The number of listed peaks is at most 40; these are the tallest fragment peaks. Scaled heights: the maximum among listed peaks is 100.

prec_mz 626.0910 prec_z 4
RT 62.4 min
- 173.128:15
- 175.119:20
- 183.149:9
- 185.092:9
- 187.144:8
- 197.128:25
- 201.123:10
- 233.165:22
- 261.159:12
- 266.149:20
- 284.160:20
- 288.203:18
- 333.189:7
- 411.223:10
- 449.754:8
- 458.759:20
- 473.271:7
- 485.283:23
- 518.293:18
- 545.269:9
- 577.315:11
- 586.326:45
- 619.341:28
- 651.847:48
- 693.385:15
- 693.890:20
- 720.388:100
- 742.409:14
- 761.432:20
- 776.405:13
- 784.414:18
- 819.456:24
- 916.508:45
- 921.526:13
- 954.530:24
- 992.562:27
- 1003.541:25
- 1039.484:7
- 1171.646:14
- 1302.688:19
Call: YRKEALPALEMPVSPVTTTEIR
How sure: 0.99
Mass error: -0.4 ppm; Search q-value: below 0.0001; Taxon: Mus musculus; Order not shown by the fragments: Y1-L6, P7-E10, P12-V13, T19-E20
Annotated peaks:
- y1 +R, 175.119
- y2 +I, 288.203
- y4 +TE, 518.293
- y5 +T, 619.341
- y6 +T, 720.388
- y7 +V, 819.456
- y8 +P, 916.508
- y8(2+), 458.759
- y9 +S, 1003.541
- b6, 761.432
- b10, 1171.646
- b10(2+), 586.326
- b11 +M, 1302.688
- b11(2+), 651.847
- y8-18(2+), 449.754
- b14-18(2+), 784.414
- int. VT-28, 173.128
- int. SP, 185.092
- int. PV, 197.128
- int. VT, 201.123
- int. PVS-18, 266.149
- int. PVS, 284.160
- int. EALP, 411.223
- int. RKEA, 485.283

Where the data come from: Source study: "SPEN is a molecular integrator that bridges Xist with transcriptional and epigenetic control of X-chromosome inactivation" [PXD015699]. Species: Mus musculus. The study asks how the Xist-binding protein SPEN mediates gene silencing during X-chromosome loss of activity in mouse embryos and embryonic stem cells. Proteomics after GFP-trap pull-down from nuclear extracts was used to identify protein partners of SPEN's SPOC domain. Sample details: material: nuclear extract; extract: GFP-trap immunoprecipitate. Digest: trypsin. Precursors were fragmented using HCD; instrument: Q Exactive HF-X.